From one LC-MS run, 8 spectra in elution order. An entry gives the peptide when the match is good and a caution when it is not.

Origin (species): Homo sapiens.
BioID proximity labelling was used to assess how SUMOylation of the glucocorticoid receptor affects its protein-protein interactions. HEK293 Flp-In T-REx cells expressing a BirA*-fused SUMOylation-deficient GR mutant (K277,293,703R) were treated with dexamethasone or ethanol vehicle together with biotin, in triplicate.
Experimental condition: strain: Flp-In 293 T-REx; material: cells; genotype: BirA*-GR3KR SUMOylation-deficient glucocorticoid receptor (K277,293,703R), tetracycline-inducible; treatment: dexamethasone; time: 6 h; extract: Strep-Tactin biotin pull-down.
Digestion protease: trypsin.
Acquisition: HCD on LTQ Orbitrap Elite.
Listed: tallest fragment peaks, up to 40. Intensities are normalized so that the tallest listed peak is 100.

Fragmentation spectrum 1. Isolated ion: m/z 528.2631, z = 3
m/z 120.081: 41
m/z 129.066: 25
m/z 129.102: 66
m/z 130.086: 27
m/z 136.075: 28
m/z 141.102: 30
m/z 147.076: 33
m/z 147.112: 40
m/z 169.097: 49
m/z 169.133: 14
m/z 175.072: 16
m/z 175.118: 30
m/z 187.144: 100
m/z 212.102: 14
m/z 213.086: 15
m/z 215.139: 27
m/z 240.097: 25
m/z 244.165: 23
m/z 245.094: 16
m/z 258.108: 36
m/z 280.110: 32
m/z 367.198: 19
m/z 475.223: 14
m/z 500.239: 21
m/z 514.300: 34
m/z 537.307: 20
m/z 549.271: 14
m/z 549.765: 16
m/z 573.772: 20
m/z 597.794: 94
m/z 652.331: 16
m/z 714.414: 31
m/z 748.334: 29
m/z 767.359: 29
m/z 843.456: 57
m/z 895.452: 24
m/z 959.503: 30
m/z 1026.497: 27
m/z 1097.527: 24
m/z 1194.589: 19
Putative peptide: SSTIPAMKDDGIGYK (almost certain, 99%)
Chemical formula: C68H111N17O24S
Monoisotopic mass: 1581.7709 Da
Precursor error: -2.1 ppm
Labelled peaks:
m/z 120.081: 41 (n/a)
m/z 129.066: 25 (n/a)
m/z 129.102: 66 (y1-H2O+)
m/z 130.086: 27 (y1-NH3+)
m/z 136.075: 28 (Y immonium)
m/z 141.102: 30 (n/a)
m/z 147.076: 33 (a2+)
m/z 147.112: 40 (y1+)
m/z 169.097: 49 (n/a)
m/z 169.133: 14 (n/a)
m/z 175.072: 16 (b2+)
m/z 175.118: 30 (n/a)
m/z 187.144: 100 (n/a)
m/z 212.102: 14 (n/a)
m/z 213.086: 15 (n/a)
m/z 215.139: 27 (n/a)
m/z 240.097: 25 (n/a)
m/z 244.165: 23 (n/a)
m/z 245.094: 16 (n/a)
m/z 258.108: 36 (b3-H2O+)
m/z 280.110: 32 (n/a)
m/z 367.198: 19 (y3+)
m/z 475.223: 14 (n/a)
m/z 500.239: 21 (n/a)
m/z 514.300: 34 (n/a)
m/z 537.307: 20 (y5+)
m/z 549.271: 14 (y10++)
m/z 549.765: 16 (n/a)
m/z 573.772: 20 (n/a)
m/z 597.794: 94 (y11++)
m/z 652.331: 16 (y6+)
m/z 714.414: 31 (n/a)
m/z 748.334: 29 (n/a)
m/z 767.359: 29 (y7+)
m/z 843.456: 57 (n/a)
m/z 895.452: 24 (y8+)
m/z 959.503: 30 (n/a)
m/z 1026.497: 27 (y9+)
m/z 1097.527: 24 (y10+)
m/z 1194.589: 19 (y11+)

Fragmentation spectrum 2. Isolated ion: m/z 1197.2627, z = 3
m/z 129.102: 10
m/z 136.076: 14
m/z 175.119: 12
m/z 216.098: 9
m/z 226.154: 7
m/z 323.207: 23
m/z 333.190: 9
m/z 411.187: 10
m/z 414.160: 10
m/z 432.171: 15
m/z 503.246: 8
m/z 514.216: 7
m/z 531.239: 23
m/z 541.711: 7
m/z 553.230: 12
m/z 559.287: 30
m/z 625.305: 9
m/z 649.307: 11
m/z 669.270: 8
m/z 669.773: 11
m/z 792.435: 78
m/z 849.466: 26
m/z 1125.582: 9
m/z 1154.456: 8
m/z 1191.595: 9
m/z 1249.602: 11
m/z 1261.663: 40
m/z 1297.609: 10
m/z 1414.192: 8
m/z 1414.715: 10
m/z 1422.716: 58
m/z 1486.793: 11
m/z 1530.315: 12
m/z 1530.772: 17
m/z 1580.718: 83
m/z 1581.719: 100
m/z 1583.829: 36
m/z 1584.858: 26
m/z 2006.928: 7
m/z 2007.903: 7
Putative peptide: TDTNVSKPSFAAESVGQSAEPPKPSVEPALQQHR (about even, 60%)
Labelled peaks:
m/z 129.102: 10 (n/a)
m/z 136.076: 14 (n/a)
m/z 175.119: 12 (y1+)
m/z 216.098: 9 (n/a)
m/z 226.154: 7 (n/a)
m/z 323.207: 23 (PPK internal)
m/z 333.190: 9 (n/a)
m/z 411.187: 10 (n/a)
m/z 414.160: 10 (b4-H2O+)
m/z 432.171: 15 (b4+)
m/z 503.246: 8 (a5+)
m/z 514.216: 7 (b5-NH3+)
m/z 531.239: 23 (b5+)
m/z 541.711: 7 (n/a)
m/z 553.230: 12 (n/a)
m/z 559.287: 30 (n/a)
m/z 625.305: 9 (n/a)
m/z 649.307: 11 (n/a)
m/z 669.270: 8 (n/a)
m/z 669.773: 11 (n/a)
m/z 792.435: 78 (y14++)
m/z 849.466: 26 (y7+)
m/z 1125.582: 9 (n/a)
m/z 1154.456: 8 (n/a)
m/z 1191.595: 9 (precursor-NH3+++)
m/z 1249.602: 11 (n/a)
m/z 1261.663: 40 (y11+)
m/z 1297.609: 10 (n/a)
m/z 1414.192: 8 (y27-NH3++)
m/z 1414.715: 10 (n/a)
m/z 1422.716: 58 (y27++)
m/z 1486.793: 11 (n/a)
m/z 1530.315: 12 (n/a)
m/z 1530.772: 17 (n/a)
m/z 1580.718: 83 (n/a)
m/z 1581.719: 100 (n/a)
m/z 1583.829: 36 (n/a)
m/z 1584.858: 26 (n/a)
m/z 2006.928: 7 (b20+)
m/z 2007.903: 7 (n/a)

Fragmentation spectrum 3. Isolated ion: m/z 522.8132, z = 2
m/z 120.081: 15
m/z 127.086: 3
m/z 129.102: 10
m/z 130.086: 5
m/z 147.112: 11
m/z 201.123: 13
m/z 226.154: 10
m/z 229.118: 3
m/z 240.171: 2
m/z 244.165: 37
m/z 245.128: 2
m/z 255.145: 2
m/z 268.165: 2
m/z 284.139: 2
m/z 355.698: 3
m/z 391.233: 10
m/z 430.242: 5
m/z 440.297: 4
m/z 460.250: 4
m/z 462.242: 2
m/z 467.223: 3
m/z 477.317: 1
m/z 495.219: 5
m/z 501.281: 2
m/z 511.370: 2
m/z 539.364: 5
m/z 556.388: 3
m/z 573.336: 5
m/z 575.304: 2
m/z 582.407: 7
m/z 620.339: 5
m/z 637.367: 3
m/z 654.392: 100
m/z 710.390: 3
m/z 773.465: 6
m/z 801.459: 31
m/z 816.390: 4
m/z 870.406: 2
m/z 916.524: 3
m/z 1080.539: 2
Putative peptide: LKALNNFPK (highly likely, 85%)
Chemical formula: C49H81N13O12
Monoisotopic mass: 1043.6128 Da
Precursor error: -0.9 ppm
Labelled peaks:
m/z 120.081: 15 (F immonium)
m/z 127.086: 3 (n/a)
m/z 129.102: 10 (y1-H2O+)
m/z 130.086: 5 (y1-NH3+)
m/z 147.112: 11 (y1+)
m/z 201.123: 13 (n/a)
m/z 226.154: 10 (y2-H2O+)
m/z 229.118: 3 (n/a)
m/z 240.171: 2 (n/a)
m/z 244.165: 37 (y2+)
m/z 245.128: 2 (FP internal)
m/z 255.145: 2 (n/a)
m/z 268.165: 2 (n/a)
m/z 284.139: 2 (n/a)
m/z 355.698: 3 (n/a)
m/z 391.233: 10 (y3+)
m/z 430.242: 5 (n/a)
m/z 440.297: 4 (n/a)
m/z 460.250: 4 (n/a)
m/z 462.242: 2 (n/a)
m/z 467.223: 3 (n/a)
m/z 477.317: 1 (n/a)
m/z 495.219: 5 (n/a)
m/z 501.281: 2 (n/a)
m/z 511.370: 2 (n/a)
m/z 539.364: 5 (n/a)
m/z 556.388: 3 (n/a)
m/z 573.336: 5 (n/a)
m/z 575.304: 2 (n/a)
m/z 582.407: 7 (n/a)
m/z 620.339: 5 (n/a)
m/z 637.367: 3 (b6-NH3+)
m/z 654.392: 100 (b6+)
m/z 710.390: 3 (n/a)
m/z 773.465: 6 (a7+)
m/z 801.459: 31 (b7+)
m/z 816.390: 4 (n/a)
m/z 870.406: 2 (n/a)
m/z 916.524: 3 (n/a)
m/z 1080.539: 2 (n/a)

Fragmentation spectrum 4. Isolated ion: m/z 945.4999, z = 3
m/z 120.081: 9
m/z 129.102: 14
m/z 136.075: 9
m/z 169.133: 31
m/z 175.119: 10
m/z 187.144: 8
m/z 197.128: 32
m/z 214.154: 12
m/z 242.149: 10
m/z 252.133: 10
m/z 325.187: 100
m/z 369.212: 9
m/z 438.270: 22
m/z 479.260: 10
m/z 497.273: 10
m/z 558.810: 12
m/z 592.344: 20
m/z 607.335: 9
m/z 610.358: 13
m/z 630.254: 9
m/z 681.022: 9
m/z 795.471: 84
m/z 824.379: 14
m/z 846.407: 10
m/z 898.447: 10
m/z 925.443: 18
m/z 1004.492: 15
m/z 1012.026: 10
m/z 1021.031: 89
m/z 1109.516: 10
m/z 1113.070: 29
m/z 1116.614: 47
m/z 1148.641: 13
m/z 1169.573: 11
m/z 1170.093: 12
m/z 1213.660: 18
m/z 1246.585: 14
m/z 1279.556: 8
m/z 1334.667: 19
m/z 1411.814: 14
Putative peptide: ATPVQLPSPPC[Carbamidomethyl]TSSPVVPSHPPVQQVK (highly likely, 90%)
Chemical formula: C126H204N34O38S
Monoisotopic mass: 2833.4796 Da
Precursor error: -0.6 ppm
Labelled peaks:
m/z 120.081: 9 (n/a)
m/z 129.102: 14 (y1-H2O+)
m/z 136.075: 9 (n/a)
m/z 169.133: 31 (PV-CO internal)
m/z 175.119: 10 (n/a)
m/z 187.144: 8 (n/a)
m/z 197.128: 32 (PV internal)
m/z 214.154: 12 (n/a)
m/z 242.149: 10 (a3+)
m/z 252.133: 10 (b3-H2O+)
m/z 325.187: 100 (PVQ internal)
m/z 369.212: 9 (b4+)
m/z 438.270: 22 (PVQL internal)
m/z 479.260: 10 (b5-H2O+)
m/z 497.273: 10 (b5+)
m/z 558.810: 12 (y10++)
m/z 592.344: 20 (b6-H2O+)
m/z 607.335: 9 (n/a)
m/z 610.358: 13 (b6+)
m/z 630.254: 9 (PPC[Carbamidomethyl]TSS internal)
m/z 681.022: 9 (n/a)
m/z 795.471: 84 (y7+)
m/z 824.379: 14 (n/a)
m/z 846.407: 10 (n/a)
m/z 898.447: 10 (n/a)
m/z 925.443: 18 (n/a)
m/z 1004.492: 15 (n/a)
m/z 1012.026: 10 (y19-H2O++)
m/z 1021.031: 89 (y19++)
m/z 1109.516: 10 (n/a)
m/z 1113.070: 29 (y21++)
m/z 1116.614: 47 (y10+)
m/z 1148.641: 13 (n/a)
m/z 1169.573: 11 (n/a)
m/z 1170.093: 12 (n/a)
m/z 1213.660: 18 (n/a)
m/z 1246.585: 14 (n/a)
m/z 1279.556: 8 (n/a)
m/z 1334.667: 19 (n/a)
m/z 1411.814: 14 (y13+)

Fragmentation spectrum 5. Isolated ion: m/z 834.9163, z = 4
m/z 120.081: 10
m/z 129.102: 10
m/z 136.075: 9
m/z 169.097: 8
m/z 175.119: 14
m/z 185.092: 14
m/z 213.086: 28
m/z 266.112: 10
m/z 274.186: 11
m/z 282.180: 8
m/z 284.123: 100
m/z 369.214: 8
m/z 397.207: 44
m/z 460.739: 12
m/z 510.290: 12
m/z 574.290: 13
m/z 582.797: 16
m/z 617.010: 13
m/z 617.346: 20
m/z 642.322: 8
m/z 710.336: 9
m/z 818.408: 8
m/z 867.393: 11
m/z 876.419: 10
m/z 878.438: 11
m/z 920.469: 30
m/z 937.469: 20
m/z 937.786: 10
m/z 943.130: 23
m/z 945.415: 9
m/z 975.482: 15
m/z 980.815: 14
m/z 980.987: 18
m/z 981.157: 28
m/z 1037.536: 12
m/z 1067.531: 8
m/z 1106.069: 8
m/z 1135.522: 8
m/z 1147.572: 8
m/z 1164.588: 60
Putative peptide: DPALIGSETGANHISPFLSQHPFPLHSSSHR (highly likely, 90%)
Chemical formula: C148H222N44O45
Monoisotopic mass: 3335.6436 Da
Precursor error: -2.2 ppm
Labelled peaks:
m/z 120.081: 10 (F immonium)
m/z 129.102: 10 (n/a)
m/z 136.075: 9 (n/a)
m/z 169.097: 8 (PA internal)
m/z 175.119: 14 (y1+)
m/z 185.092: 14 (a2+)
m/z 213.086: 28 (b2+)
m/z 266.112: 10 (b3-H2O+)
m/z 274.186: 11 (n/a)
m/z 282.180: 8 (PAL internal)
m/z 284.123: 100 (b3+)
m/z 369.214: 8 (a4+)
m/z 397.207: 44 (b4+)
m/z 460.739: 12 (y8++)
m/z 510.290: 12 (b5+)
m/z 574.290: 13 (y10-NH3++)
m/z 582.797: 16 (y10++)
m/z 617.010: 13 (n/a)
m/z 617.346: 20 (n/a)
m/z 642.322: 8 (y11-H2O++)
m/z 710.336: 9 (y6+)
m/z 818.408: 8 (y22+++)
m/z 867.393: 11 (n/a)
m/z 876.419: 10 (n/a)
m/z 878.438: 11 (n/a)
m/z 920.469: 30 (y8+)
m/z 937.469: 20 (y16++)
m/z 937.786: 10 (n/a)
m/z 943.130: 23 (y26+++)
m/z 945.415: 9 (n/a)
m/z 975.482: 15 (n/a)
m/z 980.815: 14 (y27+++)
m/z 980.987: 18 (y17++)
m/z 981.157: 28 (y27+++ 13C)
m/z 1037.536: 12 (y18++)
m/z 1067.531: 8 (y9+)
m/z 1106.069: 8 (y19++)
m/z 1135.522: 8 (n/a)
m/z 1147.572: 8 (y10-NH3+)
m/z 1164.588: 60 (y10+)

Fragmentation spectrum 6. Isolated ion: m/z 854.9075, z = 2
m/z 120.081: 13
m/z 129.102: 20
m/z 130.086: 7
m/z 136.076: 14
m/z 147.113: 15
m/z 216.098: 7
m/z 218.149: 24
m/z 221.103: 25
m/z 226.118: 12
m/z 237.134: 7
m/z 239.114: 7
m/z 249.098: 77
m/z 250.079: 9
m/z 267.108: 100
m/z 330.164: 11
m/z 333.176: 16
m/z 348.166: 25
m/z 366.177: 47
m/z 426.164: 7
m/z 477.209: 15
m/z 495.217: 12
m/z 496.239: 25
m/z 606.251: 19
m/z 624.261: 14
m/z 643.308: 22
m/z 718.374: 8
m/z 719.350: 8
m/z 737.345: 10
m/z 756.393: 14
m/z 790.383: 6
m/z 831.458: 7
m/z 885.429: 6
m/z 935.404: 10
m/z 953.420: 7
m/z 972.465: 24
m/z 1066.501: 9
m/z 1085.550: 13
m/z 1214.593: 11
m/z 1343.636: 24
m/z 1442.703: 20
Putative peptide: EHVEEISELFYDAK (almost certain, 99%)
Chemical formula: C77H113N17O27
Monoisotopic mass: 1707.7992 Da
Precursor error: +0.7 ppm
Labelled peaks:
m/z 120.081: 13 (F immonium)
m/z 129.102: 20 (y1-H2O+)
m/z 130.086: 7 (y1-NH3+)
m/z 136.076: 14 (Y immonium)
m/z 147.113: 15 (y1+)
m/z 216.098: 7 (n/a)
m/z 218.149: 24 (y2+)
m/z 221.103: 25 (n/a)
m/z 226.118: 12 (n/a)
m/z 237.134: 7 (HV internal)
m/z 239.114: 7 (a2+)
m/z 249.098: 77 (b2-H2O+)
m/z 250.079: 9 (n/a)
m/z 267.108: 100 (b2+)
m/z 330.164: 11 (EIS internal)
m/z 333.176: 16 (y3+)
m/z 348.166: 25 (b3-H2O+)
m/z 366.177: 47 (b3+)
m/z 426.164: 7 (FYD internal)
m/z 477.209: 15 (b8++)
m/z 495.217: 12 (b4+)
m/z 496.239: 25 (y4+)
m/z 606.251: 19 (b5-H2O+)
m/z 624.261: 14 (b5+)
m/z 643.308: 22 (y5+)
m/z 718.374: 8 (n/a)
m/z 719.350: 8 (n/a)
m/z 737.345: 10 (b6+)
m/z 756.393: 14 (y6+)
m/z 790.383: 6 (y13++)
m/z 831.458: 7 (n/a)
m/z 885.429: 6 (y7+)
m/z 935.404: 10 (b8-H2O+)
m/z 953.420: 7 (b8+)
m/z 972.465: 24 (y8+)
m/z 1066.501: 9 (b9+)
m/z 1085.550: 13 (y9+)
m/z 1214.593: 11 (y10+)
m/z 1343.636: 24 (y11+)
m/z 1442.703: 20 (y12+)

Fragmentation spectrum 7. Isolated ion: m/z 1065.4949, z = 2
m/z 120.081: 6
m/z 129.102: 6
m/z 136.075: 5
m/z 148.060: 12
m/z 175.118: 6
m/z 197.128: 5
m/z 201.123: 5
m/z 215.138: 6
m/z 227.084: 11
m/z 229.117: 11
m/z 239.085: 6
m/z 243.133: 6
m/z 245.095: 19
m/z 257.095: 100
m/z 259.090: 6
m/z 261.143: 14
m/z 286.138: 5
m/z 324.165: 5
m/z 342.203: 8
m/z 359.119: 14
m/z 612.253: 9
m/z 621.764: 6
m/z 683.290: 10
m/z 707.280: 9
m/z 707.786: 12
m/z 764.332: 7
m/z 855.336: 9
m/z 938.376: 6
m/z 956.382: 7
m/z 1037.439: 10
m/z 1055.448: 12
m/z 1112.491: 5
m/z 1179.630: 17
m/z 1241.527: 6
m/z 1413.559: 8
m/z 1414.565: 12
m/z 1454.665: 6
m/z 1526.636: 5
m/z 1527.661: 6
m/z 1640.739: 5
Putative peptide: no peptide assigned
Some peaks fit a peptide that may have been co-isolated: SVHC[Carbamidomethyl]QAGDTVGEGDLLVELE (2+), giving 148.060 y1+, 261.143 y2+, 324.165 b3+, 612.253 b5+, 683.290 b6+, 855.336 b8+, 956.382 b9+, 1241.527 b12+

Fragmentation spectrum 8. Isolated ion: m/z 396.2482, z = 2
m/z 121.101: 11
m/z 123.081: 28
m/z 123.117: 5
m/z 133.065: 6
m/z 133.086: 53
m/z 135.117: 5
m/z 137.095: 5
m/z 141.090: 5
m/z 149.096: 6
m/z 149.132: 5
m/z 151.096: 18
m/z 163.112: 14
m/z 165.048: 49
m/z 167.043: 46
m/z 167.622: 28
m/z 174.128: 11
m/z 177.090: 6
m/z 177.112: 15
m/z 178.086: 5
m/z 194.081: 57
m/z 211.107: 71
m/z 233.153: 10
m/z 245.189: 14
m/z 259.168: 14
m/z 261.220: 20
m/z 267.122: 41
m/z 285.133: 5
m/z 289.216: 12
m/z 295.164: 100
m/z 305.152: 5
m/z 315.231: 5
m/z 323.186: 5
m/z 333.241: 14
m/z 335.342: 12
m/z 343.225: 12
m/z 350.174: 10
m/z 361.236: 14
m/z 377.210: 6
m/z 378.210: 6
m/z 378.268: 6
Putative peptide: none found